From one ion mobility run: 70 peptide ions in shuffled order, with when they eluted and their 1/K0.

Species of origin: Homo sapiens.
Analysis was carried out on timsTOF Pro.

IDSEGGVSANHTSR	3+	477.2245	16.1	0.814
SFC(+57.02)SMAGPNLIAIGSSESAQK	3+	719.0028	70.5	0.958
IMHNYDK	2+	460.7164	4.1	0.809
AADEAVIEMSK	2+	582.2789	38.7	0.876
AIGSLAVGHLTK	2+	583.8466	40.4	0.960
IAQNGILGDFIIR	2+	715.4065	82.3	1.015
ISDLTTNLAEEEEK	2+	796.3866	48.1	1.041
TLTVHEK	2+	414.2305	1.8	0.782
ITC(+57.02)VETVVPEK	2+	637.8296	41.4	0.935
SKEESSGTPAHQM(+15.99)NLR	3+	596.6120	12.5	0.875
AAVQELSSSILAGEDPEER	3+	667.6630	66.0	0.964
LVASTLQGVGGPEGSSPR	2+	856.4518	45.5	1.047
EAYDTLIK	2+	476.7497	42.2	0.833
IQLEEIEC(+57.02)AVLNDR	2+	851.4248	81.1	1.079
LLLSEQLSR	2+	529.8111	49.8	0.876
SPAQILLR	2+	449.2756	44.5	0.803
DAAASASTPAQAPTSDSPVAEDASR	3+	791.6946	41.3	0.930
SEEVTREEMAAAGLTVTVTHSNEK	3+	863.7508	52.3	1.107
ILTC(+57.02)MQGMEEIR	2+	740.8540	56.7	1.010
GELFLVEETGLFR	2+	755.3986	91.6	1.039
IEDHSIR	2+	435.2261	9.6	0.802
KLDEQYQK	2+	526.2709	7.9	0.839
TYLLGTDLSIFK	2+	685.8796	87.7	0.986
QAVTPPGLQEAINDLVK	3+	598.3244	87.0	0.920
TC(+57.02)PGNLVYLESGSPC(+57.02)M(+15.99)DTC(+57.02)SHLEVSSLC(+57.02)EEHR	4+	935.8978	62.0	1.048
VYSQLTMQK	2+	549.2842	32.3	0.893
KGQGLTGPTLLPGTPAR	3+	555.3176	47.2	0.805
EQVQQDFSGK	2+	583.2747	33.7	0.893
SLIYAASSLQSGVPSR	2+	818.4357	58.5	1.107
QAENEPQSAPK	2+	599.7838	13.3	0.907
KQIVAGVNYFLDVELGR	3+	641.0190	79.7	0.850
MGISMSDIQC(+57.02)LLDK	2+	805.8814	89.4	1.077
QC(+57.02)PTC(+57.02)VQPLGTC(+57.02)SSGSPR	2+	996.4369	37.3	1.122
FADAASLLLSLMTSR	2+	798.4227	108.0	1.058
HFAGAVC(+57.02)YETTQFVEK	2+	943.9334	50.3	1.131
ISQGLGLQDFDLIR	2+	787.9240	84.2	1.043
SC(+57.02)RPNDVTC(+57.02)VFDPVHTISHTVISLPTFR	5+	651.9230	84.9	0.920
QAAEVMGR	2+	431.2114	17.5	0.775
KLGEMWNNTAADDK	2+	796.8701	35.6	1.025
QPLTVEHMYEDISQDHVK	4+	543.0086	55.9	0.833
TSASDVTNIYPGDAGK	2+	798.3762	44.7	1.022
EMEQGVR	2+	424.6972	12.0	0.769
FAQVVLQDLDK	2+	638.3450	61.3	0.958
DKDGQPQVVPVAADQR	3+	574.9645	34.8	0.826
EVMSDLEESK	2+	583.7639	34.7	0.890
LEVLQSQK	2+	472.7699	28.9	0.839
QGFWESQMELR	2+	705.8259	63.2	0.987
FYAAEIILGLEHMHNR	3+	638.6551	80.1	0.913
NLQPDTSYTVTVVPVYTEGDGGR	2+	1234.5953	70.2	1.280
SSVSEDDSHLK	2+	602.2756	15.8	0.915
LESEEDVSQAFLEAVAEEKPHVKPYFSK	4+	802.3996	78.6	1.013
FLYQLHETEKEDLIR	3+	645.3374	51.8	0.906
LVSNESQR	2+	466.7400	4.6	0.807
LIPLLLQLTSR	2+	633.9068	93.2	0.947
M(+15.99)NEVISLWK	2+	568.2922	59.6	0.891
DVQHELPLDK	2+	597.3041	38.5	0.900
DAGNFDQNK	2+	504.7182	15.3	0.822
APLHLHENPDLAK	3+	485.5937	29.4	0.850
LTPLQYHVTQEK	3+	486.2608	37.0	0.780
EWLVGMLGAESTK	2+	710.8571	75.7	1.011
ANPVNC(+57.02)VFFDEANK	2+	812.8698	58.9	1.027
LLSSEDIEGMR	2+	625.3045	49.9	0.910
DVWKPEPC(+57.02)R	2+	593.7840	31.5	0.885
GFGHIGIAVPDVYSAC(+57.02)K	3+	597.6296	65.6	0.820
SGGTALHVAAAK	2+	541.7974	17.6	0.874
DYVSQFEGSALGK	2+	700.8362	62.4	0.966
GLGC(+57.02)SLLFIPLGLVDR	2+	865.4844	106.5	1.084
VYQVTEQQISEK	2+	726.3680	36.0	1.003
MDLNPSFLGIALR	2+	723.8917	91.4	0.992
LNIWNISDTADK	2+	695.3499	65.8	0.963